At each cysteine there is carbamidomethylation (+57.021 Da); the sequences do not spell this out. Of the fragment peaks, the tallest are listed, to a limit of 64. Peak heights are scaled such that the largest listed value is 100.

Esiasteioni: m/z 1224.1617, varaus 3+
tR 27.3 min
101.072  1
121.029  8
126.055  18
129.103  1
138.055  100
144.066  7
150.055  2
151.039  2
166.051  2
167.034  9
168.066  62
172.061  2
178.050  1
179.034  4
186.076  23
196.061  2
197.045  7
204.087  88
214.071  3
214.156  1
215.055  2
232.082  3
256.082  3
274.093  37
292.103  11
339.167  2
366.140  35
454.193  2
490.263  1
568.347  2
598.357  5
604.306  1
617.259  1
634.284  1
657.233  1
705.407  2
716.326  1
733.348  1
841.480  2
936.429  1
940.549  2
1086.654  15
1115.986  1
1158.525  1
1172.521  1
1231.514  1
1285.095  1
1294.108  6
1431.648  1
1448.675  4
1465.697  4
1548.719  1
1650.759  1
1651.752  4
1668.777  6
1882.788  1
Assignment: QINDYVEN[+2204.7724]GTQGK, 90%
PTMs: an N-glycan of composition HexNAc4Hex5NeuAc2 on N8
Molecular formula: C145H232N24O85
Precursor error: +1.7 ppm
Share of listed intensity explained: 76%
Bonds covered: 4 of 12
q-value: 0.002
Order taken from the database: Q1-Y5, G9-K13
Assignments:
101.072  1 a1
121.029  8 none
126.055  18 none
129.103  1 y1-H2O
138.055  100 oxonium HexNAc fragment
144.066  7 oxonium HexNAc fragment
150.055  2 none
151.039  2 none
166.051  2 none
167.034  9 none
168.066  62 oxonium HexNAc-2H2O
172.061  2 none
178.050  1 none
179.034  4 none
186.076  23 oxonium HexNAc-H2O
196.061  2 none
197.045  7 none
204.087  88 oxonium HexNAc
214.071  3 none
214.156  1 a2
215.055  2 none
232.082  3 none
256.082  3 none
274.093  37 oxonium NeuAc-H2O
292.103  11 oxonium NeuAc
339.167  2 b3-NH3
366.140  35 oxonium HexHexNAc
454.193  2 b4-NH3
490.263  1 y5
568.347  2 none
598.357  5 none
604.306  1 y6
617.259  1 b5-NH3
634.284  1 b5
657.233  1 oxonium HexHexNAcNeuAc
705.407  2 none
716.326  1 b6-NH3
733.348  1 b6
841.480  2 none
936.429  1 Y2^2+
940.549  2 none
1086.654  15 none
1115.986  1 none
1158.525  1 none
1172.521  1 none
1231.514  1 none
1285.095  1 none
1294.108  6 none
1431.648  1 none
1448.675  4 none
1465.697  4 Y0
1548.719  1 none
1650.759  1 none
1651.752  4 none
1668.777  6 Y1
1882.788  1 none

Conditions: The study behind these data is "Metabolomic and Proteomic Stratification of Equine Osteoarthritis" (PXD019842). The origin of the sample is Equus caballus. Experimental condition: material: synovial fluid; extract: native (no depletion). Peptides were generated by digestion with trypsin. Data were collected on Q Exactive.